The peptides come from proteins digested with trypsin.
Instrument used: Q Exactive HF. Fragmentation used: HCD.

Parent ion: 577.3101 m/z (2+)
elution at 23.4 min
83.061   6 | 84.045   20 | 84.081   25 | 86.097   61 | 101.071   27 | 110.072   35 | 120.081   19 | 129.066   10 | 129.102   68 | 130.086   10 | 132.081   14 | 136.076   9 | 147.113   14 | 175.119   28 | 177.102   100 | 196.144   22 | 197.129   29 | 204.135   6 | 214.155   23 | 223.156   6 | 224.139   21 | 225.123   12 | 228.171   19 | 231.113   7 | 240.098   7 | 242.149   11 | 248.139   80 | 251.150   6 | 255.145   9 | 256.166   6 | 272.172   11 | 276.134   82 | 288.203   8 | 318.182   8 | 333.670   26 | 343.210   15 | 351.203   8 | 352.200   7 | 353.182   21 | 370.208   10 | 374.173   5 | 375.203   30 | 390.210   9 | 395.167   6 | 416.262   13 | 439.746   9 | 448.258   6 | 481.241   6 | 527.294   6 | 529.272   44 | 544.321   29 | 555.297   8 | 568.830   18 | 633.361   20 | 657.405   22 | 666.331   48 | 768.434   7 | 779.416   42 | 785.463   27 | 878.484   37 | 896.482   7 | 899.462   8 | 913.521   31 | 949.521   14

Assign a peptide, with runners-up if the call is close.
[Carbamidomethyl]-FAVLHGEAPR
Posterior probability: 0.85

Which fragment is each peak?
y1	175.119
y2	272.172
y3	343.210
y5	529.272
y6	666.331
y6^2	333.670
y7	779.416
y7^2	390.210
y8	878.484
y8^2	439.746
y9	949.521
b2	276.134
b3	375.203
y2-17	255.145
a1	177.102
a2	248.139
internal LH-28	223.156
internal LH	251.150
internal HGEA	395.167
imm E-18	84.045
imm L/I	86.097
imm H	110.072
imm F	120.081

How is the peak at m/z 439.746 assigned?
Peak m/z 439.746 -> y8^2: the last 8 residues (VLHGEAPR), charge 2+.

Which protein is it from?
Eukaryotic translation initiation factor 3 subunit B (EIF3B, P55884), residues 577 to 586.

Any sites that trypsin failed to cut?
Missed cleavages: none.